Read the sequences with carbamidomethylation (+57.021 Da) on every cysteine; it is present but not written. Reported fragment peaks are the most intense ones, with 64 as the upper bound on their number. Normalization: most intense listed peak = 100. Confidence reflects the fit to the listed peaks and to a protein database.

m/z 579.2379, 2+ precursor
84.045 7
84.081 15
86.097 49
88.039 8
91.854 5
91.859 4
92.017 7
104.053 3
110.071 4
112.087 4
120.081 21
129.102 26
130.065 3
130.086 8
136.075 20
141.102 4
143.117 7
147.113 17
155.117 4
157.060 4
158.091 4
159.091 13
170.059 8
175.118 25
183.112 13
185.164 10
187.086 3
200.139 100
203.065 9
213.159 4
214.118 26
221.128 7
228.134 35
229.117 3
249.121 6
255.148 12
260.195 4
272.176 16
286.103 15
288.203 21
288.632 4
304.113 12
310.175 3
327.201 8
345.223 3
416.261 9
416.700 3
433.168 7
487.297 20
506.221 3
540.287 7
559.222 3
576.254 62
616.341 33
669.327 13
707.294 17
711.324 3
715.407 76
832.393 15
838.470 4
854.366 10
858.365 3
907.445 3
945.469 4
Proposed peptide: SDTFMPCSGR
Estimated probability: 99%
Close rivals: nothing close
PTMs: only the fixed ones
Mass error: -2.5 ppm
Matched intensity: 23%
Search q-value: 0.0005
Protein match: Transcriptional regulatory protein SIN3 (SIN3, P22579)
Protein positions: 761-770
Organism: Saccharomyces cerevisiae
Observed mass: 1156.461 Da
Residues whose order the peaks leave open: S1-D2, P6-G9
Peaks accounted for:
mz,ion
88.039,immonium D
104.053,immonium M
112.087,immonium R-NH3
120.081,immonium F
158.091,y1-NH3
175.118,y1
203.065,b2
286.103,b3-H2O
288.632,y5²⁺
304.113,b3
433.168,b4-H2O
559.222,y5-NH3
576.254,y5
707.294,y6
854.366,y7

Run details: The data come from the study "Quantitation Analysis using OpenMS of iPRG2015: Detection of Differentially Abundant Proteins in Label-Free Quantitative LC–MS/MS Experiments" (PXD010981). The analysed material came from Saccharomyces cerevisiae. Sample details: strain: S288c (ATCC 204508); material: tryptic digest of whole cells with spiked-in protein digests; spike-in mixture: sample 1. The peptides result from digestion with trypsin. Acquisition: HCD on Q Exactive.